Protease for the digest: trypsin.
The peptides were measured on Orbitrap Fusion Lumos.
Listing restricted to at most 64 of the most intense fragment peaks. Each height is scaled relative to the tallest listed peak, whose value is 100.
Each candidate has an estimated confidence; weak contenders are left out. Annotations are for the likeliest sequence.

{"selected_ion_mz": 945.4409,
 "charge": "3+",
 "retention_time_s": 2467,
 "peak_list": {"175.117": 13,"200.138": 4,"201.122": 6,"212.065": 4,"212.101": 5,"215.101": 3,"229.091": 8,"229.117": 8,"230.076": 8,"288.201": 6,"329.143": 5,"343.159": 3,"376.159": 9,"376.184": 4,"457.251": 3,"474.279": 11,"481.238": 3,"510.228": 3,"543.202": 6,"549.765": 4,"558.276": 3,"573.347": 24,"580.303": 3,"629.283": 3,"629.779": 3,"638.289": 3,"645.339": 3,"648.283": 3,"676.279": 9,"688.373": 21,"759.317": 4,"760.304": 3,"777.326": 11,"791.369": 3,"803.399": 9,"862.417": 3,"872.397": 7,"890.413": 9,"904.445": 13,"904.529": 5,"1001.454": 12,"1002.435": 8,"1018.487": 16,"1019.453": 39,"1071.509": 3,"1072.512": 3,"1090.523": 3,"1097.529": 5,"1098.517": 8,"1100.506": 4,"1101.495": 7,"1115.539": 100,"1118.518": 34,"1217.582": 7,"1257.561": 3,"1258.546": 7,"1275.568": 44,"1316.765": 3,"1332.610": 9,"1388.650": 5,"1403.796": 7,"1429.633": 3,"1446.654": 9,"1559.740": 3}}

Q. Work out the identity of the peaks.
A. 175.12 [y1 +R], 288.20 [y2 +L], 474.28 [y3 +W], 573.35 [y4 +V], 688.37 [y5 +D], 803.40 [y6 +D], 904.45 [y7 +T], 1018.49 [y8 +N], 1115.54 [y9 +P], 558.28 [y9^2+], 1275.57 [y10 +C[Carbamidomethyl]], 638.29 [y10^2+], 1388.65 [y11 +I], 229.09 [b2 +NN], 376.16 [b3 +F], 676.28 [b5 +YH], 777.33 [b6 +T], 890.41 [b7 +L], 1019.45 [b8 +E], 510.23 [b8^2+], 1118.52 [b9 +V], 1217.58 [b10 +V], 1332.61 [b11 +D], 1446.65 [b12 +N], 1559.74 [b13 +I], 457.25 [y3-NH3], 1097.53 [y9-H2O], 1098.52 [y9-NH3], 549.77 [y9-NH3^2+], 1257.56 [y10-H2O], 1258.55 [y10-NH3], 629.28 [y10-H2O^2+], 629.78 [y10-NH3^2+], 1071.51 [y18-NH3^2+], 212.07 [b2-NH3], 759.32 [b6-H2O], 760.30 [b6-NH3], 872.40 [b7-H2O], 1100.51 [b9-H2O], 1101.50 [b9-NH3], 1429.63 [b12-NH3], 648.28 [a5], 862.42 [a7], 1090.52 [a9], 201.12 [internal EV-CO], 212.10 [internal PN], 215.10 [internal VD], 229.12 [internal EV], 230.08 [internal DN], 329.14 [internal VDN], 343.16 [internal DNI], 481.24 [internal HTLE], 543.20 [internal PNTDD]

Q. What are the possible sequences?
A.
1. NNFYHTLEVVDNIC[Carbamidomethyl]PNTDDVWLR (99%)

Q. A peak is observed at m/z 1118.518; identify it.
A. Identity of m/z 1118.518: b9 - the first 9 residues (NNFYHTLEV), charge 1+.

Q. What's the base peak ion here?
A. m/z 1115.539 = y9; the last 9 residues (PNTDDVWLR), charge 1+.